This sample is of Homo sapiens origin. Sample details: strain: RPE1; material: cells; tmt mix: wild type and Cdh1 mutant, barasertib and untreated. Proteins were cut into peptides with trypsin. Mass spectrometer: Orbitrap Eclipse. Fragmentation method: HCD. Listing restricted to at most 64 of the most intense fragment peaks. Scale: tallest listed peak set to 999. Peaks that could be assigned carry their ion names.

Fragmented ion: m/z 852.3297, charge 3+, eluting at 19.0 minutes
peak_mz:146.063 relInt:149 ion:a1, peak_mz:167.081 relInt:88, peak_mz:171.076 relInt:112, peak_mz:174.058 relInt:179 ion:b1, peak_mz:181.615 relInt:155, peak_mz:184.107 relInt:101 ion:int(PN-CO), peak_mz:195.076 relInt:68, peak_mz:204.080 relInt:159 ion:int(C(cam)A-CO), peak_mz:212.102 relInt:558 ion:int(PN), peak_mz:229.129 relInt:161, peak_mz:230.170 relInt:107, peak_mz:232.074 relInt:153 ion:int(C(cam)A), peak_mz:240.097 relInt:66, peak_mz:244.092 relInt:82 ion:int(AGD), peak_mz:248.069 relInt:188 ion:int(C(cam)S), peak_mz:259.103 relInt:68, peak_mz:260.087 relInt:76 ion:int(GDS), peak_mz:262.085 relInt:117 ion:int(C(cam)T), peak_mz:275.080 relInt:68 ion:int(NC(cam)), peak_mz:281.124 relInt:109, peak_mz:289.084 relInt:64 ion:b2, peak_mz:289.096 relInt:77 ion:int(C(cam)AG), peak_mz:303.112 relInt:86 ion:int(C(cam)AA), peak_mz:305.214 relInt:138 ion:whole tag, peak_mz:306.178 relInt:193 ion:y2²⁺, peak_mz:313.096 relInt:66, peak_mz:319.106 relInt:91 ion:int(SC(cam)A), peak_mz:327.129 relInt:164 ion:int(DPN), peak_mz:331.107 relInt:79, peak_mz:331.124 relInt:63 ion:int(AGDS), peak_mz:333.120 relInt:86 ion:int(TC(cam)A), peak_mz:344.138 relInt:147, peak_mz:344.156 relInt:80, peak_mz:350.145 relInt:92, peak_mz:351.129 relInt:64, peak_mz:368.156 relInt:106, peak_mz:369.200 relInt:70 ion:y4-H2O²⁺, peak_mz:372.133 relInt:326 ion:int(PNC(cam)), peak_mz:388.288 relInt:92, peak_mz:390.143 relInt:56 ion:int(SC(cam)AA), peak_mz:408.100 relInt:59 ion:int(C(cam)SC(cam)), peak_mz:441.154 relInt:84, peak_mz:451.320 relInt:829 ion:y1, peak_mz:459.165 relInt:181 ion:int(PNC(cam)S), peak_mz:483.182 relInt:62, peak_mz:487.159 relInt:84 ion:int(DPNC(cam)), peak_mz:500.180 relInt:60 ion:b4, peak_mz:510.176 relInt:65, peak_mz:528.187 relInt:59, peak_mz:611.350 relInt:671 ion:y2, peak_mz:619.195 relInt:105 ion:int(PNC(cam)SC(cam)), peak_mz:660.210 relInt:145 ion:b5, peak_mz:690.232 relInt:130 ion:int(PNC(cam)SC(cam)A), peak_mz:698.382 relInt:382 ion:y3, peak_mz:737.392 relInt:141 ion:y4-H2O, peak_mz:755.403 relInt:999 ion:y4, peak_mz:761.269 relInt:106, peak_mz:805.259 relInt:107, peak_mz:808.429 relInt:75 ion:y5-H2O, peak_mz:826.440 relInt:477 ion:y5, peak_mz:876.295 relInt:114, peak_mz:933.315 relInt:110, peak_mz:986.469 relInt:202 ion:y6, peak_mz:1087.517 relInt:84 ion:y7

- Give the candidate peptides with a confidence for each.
    (ac)-MDPNC(cam)SC(cam)AAGDSC(cam)TC(cam)AGSC(cam)K(tmtpro), probability 99%

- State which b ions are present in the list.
  b1, b2, b4 and b5.